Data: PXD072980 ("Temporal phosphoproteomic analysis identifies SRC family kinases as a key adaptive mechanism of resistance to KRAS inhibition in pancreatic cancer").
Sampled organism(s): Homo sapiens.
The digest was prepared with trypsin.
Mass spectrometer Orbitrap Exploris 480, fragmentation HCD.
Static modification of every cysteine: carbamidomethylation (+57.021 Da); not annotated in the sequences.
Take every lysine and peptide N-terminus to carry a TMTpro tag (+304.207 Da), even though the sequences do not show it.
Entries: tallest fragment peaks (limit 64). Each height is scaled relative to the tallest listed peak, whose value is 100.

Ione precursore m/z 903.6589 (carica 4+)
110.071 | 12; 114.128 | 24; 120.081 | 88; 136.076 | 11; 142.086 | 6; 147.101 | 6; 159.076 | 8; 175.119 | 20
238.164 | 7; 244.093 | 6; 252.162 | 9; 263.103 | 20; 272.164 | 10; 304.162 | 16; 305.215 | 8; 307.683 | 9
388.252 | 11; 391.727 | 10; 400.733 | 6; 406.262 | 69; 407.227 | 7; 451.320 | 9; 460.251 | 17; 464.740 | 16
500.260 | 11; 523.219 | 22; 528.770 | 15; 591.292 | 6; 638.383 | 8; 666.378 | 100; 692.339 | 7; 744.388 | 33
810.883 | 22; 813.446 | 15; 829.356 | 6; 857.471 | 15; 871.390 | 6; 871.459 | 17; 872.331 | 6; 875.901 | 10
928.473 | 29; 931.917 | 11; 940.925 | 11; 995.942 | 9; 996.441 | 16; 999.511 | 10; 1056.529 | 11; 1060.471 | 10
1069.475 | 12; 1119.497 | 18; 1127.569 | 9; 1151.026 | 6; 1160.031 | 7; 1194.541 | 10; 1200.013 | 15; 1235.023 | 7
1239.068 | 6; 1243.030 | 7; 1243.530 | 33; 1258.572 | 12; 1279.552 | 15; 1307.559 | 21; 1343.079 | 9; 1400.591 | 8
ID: TPYFDAGASCTEQEMPRY[Phospho]HELPTLEER
Confidence: 98%
Also possible: n/a
Modified residues: phosphorylation on Y18 | Theoretical neutral mass: 3610.6070 Da | Error: -0.2 ppm | Share of listed intensity explained: 59% | Bond coverage: 14 of 26 | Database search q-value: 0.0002 | Source protein: Nectin-2 (NECTIN2, Q92692) | Position in protein: 437-463 | Species: Homo sapiens | Observed mass: 3610.606 Da
Peak assignments:
* 666.378 = b3
* 120.081 = imm(F)
* 406.262 = b1
* 744.388 = y6
* 928.473 = b5
* 523.219 = internal-PYFD
* 175.119 = y1
* 263.103 = internal-FD
* 1119.497 = y17++
* 996.441 = y15-NH3++ isotope
* 304.162 = y2
* 857.471 = y7
* 813.446 = b4
* 110.071 = imm(H)
* 136.076 = imm(Y)
* 1056.529 = b7
* 931.917 = y14-NH3++
* 999.511 = b6
* 1060.471 = b24+++
* 875.901 = y13++
* 995.942 = y15-NH3++
* 1127.569 = b8
* 638.383 = a3
* 305.215 = cleaved tag
* 159.076 = internal-AS
* 1243.030 = y19++
* 244.093 = internal-DAG